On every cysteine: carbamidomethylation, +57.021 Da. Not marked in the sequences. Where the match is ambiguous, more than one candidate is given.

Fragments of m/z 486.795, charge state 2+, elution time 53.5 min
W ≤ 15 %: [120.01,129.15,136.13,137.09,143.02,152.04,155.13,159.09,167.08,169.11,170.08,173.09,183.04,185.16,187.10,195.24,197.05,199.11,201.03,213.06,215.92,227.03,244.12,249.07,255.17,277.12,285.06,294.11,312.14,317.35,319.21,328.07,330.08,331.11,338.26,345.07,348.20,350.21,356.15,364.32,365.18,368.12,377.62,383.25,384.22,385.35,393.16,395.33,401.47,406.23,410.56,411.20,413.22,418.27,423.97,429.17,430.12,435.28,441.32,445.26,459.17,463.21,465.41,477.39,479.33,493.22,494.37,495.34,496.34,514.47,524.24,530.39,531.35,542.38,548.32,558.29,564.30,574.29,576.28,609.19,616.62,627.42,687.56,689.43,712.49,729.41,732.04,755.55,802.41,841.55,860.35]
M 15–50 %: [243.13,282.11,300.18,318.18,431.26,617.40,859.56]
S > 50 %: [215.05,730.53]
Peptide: LELSVLYK[Label:13C(6)15N(2)] (very high)
PTMs: a heavy SILAC label on K8; Chemical formula: C40[13C]6H77N7[15N]2O13; Bond coverage: 7 of 7; Order not fixed by the main ion series: none
Peaks accounted for:
136.13,immonium Y
137.09,y1-H2O
155.13,y1
215.05,a2
243.13,b2
300.18,y2-H2O
318.18,y2
356.15,b3
413.22,y3-H2O
431.26,y3
524.24,b5-H2O
530.39,y4
531.35,y4 iso1
542.38,b5
617.40,y5
712.49,y6-H2O
730.53,y6
841.55,y7-H2O
859.56,y7

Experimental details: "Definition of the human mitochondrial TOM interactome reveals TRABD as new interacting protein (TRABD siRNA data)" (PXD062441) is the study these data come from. Sample source (organism): Homo sapiens. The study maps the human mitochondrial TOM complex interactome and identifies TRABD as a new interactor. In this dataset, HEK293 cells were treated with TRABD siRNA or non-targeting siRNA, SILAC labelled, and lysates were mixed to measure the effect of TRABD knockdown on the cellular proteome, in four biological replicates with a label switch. Sample details: strain: HEK293 Flp-In T-REx; material: whole cell lysate; medium: SILAC DMEM high glucose with 10% dialyzed FBS; time: 72 h after siRNA transfection; silac mix: TRABD siRNA versus non-targeting siRNA. The digest was prepared with trypsin. The fragmentation method was HCD, and the measurements were made on Orbitrap Ascend. Fragments were measured at unit resolution, so match them within 0.5 m/z.